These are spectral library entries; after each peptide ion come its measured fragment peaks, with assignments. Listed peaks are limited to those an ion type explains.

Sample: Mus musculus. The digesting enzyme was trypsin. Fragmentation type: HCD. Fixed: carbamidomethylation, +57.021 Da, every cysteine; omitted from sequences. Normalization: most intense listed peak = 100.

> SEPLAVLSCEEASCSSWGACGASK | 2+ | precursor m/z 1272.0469
183.150 <37> [int PL-CO]  211.144 <46> [int PL]
217.082 <15> [b(2)]  234.145 <18> [y(2)]
282.182 <96> [int PLA]  296.125 <13> [b(3)-H2O]
314.135 <20> [b(3)]  362.204 <29> [y(4)]
381.250 <64> [int PLAV]  409.208 <23> [b(4)-H2O]
427.220 <15> [b(4)]  470.265 <7> [a(5)]
480.246 <63> [b(5)-H2O]  494.334 <25> [int PLAVL]
498.257 <61> [b(5)]  522.234 <50> [y(5)]
569.334 <7> [a(6)]  579.314 <43> [b(6)-H2O]
593.267 <21> [y(6)]  597.325 <38> [b(6)]
650.293 <93> [y(7)]  692.400 <14> [b(7)-H2O]
710.410 <13> [b(7)]  836.372 <44> [y(8)]
923.404 <33> [y(9)]  1010.436 <36> [y(10)]
1170.462 <30> [y(11)]  1257.502 <61> [y(12)]
1328.537 <46> [y(13)]  1439.569 <9> [y(14)-H2O]
1457.578 <30> [y(14)]  1586.615 <24> [y(15)]
1746.647 <37> [y(16)]  1815.659 <13> [y(17)-H2O]
1833.686 <100> [y(17)]  1928.761 <12> [y(18)-H2O]
1946.778 <70> [y(18)]  2045.846 <28> [y(19)]
2116.874 <10> [y(20)]
Probability correct: 99%